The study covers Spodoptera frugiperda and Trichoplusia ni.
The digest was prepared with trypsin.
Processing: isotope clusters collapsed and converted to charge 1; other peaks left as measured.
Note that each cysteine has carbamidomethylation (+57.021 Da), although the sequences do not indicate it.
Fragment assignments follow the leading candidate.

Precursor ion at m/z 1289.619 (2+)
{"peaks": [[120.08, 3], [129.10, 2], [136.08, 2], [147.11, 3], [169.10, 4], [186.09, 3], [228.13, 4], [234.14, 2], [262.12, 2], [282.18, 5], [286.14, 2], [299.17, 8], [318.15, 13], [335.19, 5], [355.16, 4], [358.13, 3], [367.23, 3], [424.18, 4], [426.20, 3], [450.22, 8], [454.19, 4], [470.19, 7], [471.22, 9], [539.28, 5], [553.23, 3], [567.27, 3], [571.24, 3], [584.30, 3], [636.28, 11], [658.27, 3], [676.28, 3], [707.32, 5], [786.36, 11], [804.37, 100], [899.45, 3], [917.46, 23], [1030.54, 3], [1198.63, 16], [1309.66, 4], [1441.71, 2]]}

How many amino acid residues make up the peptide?
The peptide is 24 residues long.

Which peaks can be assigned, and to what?
120.08 [immonium F], 129.10 [y1-H2O], 136.08 [immonium Y], 147.11 [y1], 169.10 [int. PA], 186.09 [int. NA], 228.13 [int. IN], 234.14 [y2], 262.12 [int. FN], 282.18 [int. PAI], 286.14 [b3], 299.17 [int. INA], 335.19 [y3], 355.16 [int. PAGE], 450.22 [y4], 454.19 [b5-NH3], 470.19 [int. EDQP], 471.22 [b5], 567.27 [b6-NH3], 571.24 [int. PAGEDT], 584.30 [b6], 636.28 [y6], 707.32 [y7], 786.36 [y8-H2O], 804.37 [y8], 899.45 [y9-H2O], 917.46 [y9], 1030.54 [y10], 1198.63 [y12], 1309.66 [y13-NH3], 1441.71 [y14]

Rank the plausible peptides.
#1 GDINALFNYEDQPAIIPAGEDTSK: 0.99

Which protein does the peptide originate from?
Minor histocompatibility antigen H13 (LOC118265925, A0A2H1VV03, Spodoptera frugiperda), residues 341 to 364.

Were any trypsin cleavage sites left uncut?
Missed sites: 0.

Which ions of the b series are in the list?
b3, b5 and b6.

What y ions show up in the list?
y1, y2, y3, y4, y6, y7, y8, y9, y10, y12 and y14.